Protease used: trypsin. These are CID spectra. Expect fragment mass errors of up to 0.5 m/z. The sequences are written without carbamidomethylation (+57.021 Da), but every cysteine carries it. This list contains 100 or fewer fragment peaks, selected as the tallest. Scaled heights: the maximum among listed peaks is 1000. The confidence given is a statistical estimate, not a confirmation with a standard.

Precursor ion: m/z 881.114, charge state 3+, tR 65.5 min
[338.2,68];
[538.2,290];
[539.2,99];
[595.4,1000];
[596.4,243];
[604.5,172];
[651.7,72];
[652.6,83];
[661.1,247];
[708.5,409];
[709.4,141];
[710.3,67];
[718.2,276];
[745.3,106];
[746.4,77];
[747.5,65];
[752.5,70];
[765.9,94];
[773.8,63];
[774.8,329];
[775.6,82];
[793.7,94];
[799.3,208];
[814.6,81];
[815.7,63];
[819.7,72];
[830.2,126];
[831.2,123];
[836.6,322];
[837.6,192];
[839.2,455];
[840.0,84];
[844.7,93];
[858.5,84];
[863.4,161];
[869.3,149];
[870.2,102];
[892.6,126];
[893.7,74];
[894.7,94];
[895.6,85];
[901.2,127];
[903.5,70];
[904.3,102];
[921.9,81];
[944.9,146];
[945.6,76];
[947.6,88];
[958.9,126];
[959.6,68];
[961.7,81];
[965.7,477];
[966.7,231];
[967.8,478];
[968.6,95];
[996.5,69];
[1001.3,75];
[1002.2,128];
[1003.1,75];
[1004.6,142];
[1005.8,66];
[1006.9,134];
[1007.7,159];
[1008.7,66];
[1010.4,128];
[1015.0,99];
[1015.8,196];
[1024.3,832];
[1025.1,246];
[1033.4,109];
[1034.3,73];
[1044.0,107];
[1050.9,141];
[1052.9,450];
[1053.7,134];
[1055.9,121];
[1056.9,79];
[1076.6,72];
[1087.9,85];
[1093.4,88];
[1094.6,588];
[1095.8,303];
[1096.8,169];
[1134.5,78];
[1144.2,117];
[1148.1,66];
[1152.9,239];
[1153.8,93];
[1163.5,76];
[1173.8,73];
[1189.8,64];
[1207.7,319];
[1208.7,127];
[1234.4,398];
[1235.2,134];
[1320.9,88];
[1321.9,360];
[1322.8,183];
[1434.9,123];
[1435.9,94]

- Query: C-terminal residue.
  Arginine, i.e. R.

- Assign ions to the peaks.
  - 595.4: y5+
- 1024.3: b17++
- 1094.6: y9+
- 967.8: b16++
- 965.7: y8+
- 839.2: b14++
- 1052.9: b18++
- 708.5: y6+
- 1234.4: b21++
- 1321.9: y11+
- 774.8: b13++
- 836.6: y7+
- 1207.7: y10+ or b10+
- 1095.8: y9+ iso1
- 538.2: y4+
- 718.2: y12++ or b12++
- 661.1: b11++
- 596.4: y5+ iso1
- 1152.9: b20++
- 966.7: y8+ iso1
- 837.6: y7+ iso1
- 1322.8: y11+ iso1
- 604.5: b10++ or y10++
- 1007.7: b8+
- 709.4: y6+ iso1
- 892.6: b7+
- 830.2: b14-H2O++
- 1434.9: y12+ or b12+
- 539.2: y4+ iso1
- 894.7: b15-H2O++
- 1320.9: b11+
- 947.6: y8-H2O+
- 893.7: b7+ iso1
- 1076.6: y9-H2O+
- 903.5: b15++
- 338.2: y2+
- 1008.7: b8+ iso1

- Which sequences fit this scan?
  MDKKELFDTVINLEEQIGSLYR
How sure: 99%